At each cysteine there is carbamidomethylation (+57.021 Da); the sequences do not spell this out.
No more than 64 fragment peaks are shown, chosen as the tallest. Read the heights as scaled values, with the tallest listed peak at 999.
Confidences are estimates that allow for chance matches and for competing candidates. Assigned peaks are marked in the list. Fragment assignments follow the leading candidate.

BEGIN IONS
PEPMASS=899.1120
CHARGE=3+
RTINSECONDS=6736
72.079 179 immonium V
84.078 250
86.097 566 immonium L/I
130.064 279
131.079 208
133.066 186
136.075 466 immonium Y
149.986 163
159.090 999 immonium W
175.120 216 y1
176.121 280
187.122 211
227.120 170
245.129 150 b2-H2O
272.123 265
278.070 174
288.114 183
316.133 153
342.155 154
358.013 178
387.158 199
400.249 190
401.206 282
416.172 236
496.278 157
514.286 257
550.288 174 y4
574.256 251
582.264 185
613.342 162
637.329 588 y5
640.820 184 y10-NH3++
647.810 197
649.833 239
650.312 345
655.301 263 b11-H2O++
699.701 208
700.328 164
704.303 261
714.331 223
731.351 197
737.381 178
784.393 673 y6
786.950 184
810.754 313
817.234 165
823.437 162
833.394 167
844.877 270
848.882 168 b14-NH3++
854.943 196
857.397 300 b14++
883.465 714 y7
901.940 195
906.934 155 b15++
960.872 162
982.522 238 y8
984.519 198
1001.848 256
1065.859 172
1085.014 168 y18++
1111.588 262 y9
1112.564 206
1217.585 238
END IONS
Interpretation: VYTYNDKVDTQAWEVVFSIFDR (highly likely)
Precursor error: +6.5 ppm
Share of listed intensity explained: 40%
Bonds covered: 8 of 21
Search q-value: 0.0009
Residues the ladder does not order: V1-Y4, N5-W13, I19-D21

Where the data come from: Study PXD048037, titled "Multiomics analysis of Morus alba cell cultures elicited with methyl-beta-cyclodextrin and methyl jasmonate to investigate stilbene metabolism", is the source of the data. Sampled organism(s): Morus alba. Lyophilized cells washed, phenol protein extraction, methanol/ammonium acetate precipitation, trypsin digestion, C18 cleanup; Agilent 1290 UHPLC with AdvanceBio Peptide mapping column, 3-40% ACN gradient, 6550 iFunnel Q-TOF, Auto MS/MS top 20, label-free. Sample details: material: suspension culture cells; extract: total protein, phenol extraction, tryptic digest; time: 72 h. Protein digestion was performed with trypsin. Tandem mass spectra were obtained on 6550 iFunnel Q-TOF LC/MS by means of CID fragmentation.